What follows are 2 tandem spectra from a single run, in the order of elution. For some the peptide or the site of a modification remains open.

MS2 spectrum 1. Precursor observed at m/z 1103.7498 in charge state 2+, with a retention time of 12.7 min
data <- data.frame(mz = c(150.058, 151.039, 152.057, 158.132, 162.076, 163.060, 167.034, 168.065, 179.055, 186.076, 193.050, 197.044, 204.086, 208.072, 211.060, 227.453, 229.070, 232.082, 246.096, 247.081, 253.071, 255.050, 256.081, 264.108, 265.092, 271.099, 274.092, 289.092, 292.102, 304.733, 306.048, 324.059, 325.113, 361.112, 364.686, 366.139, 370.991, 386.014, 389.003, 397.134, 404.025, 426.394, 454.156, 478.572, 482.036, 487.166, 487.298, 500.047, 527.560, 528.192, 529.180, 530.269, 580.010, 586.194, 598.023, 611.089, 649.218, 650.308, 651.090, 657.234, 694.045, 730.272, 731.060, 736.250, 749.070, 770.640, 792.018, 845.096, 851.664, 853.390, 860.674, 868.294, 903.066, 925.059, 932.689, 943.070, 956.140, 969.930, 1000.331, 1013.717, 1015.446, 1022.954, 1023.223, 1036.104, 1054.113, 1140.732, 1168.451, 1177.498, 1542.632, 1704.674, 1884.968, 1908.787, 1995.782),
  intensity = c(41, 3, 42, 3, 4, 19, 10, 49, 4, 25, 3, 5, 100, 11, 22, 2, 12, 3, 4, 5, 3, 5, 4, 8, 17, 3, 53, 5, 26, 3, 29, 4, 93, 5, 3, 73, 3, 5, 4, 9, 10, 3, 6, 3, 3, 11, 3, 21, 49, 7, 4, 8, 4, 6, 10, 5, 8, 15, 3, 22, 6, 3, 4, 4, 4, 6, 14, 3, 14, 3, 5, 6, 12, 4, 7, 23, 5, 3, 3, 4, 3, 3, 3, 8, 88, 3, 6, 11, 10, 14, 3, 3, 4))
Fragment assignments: none
Peptide matches: none found

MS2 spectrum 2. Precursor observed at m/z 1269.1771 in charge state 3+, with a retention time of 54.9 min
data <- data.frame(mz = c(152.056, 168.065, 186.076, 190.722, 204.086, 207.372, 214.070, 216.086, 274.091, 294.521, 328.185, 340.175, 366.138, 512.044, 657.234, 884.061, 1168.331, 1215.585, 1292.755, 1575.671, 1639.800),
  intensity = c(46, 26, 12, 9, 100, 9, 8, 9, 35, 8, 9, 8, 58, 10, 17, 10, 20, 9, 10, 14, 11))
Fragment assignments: none
Peptide matches: not identified

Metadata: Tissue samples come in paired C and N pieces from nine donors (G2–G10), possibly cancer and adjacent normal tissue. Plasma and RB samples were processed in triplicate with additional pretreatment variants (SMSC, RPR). Cleavage enzyme: trypsin. The spectra were recorded with HCD fragmentation.